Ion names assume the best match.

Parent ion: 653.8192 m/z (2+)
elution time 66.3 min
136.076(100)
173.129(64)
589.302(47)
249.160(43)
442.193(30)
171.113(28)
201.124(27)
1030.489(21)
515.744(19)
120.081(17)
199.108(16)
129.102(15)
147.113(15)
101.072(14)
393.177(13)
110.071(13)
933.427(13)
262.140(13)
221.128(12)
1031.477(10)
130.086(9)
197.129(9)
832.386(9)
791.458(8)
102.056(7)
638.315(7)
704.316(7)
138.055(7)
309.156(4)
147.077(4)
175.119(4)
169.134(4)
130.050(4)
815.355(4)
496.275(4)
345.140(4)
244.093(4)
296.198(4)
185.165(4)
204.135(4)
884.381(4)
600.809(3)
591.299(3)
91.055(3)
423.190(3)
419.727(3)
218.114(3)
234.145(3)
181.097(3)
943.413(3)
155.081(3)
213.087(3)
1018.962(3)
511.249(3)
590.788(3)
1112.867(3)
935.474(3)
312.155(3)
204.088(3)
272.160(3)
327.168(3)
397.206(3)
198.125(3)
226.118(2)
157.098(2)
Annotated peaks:
- y1, 147.113
- y2, 262.140
- y3, 393.177
- y5, 589.302
- y7, 832.386
- y8, 933.427
- y9, 1030.489
- y9++, 515.744
- y1-H2O, 129.102
- y1-NH3, 130.086
- y7-NH3, 815.355
- a2, 249.160
- int PV-CO, 169.134
- int PT-CO, 171.113
- int PT-H2O, 181.097
- int PV, 197.129
- int PT, 199.108
- int DP, 213.087
- int QD, 244.093
- int PTQ-H2O, 309.156
- int DPV, 312.155
- int PTQ, 327.168
- int TQD, 345.140
- int PTQD, 442.193
- int PTQDPV, 638.315
- imm(Q), 101.072
- imm(Y), 136.076
Match: LYPTQDPVMDK
How sure: 0.99
PTMs: none
Elemental formula: C58H91N13O19S
Calculated mass: 1305.6275 Da
Mass error: -2.8 ppm
Bonds covered: 7 of 10
Measured neutral mass: 1305.624 Da

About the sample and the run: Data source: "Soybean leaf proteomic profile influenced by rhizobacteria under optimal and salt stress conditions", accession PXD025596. The sample was obtained from Glycine max. Sample conditions: material: leaf; setting: growth chamber, vermiculite; time: 28 days after planting. The digest was prepared with trypsin. Acquisition was done on Q Exactive HF.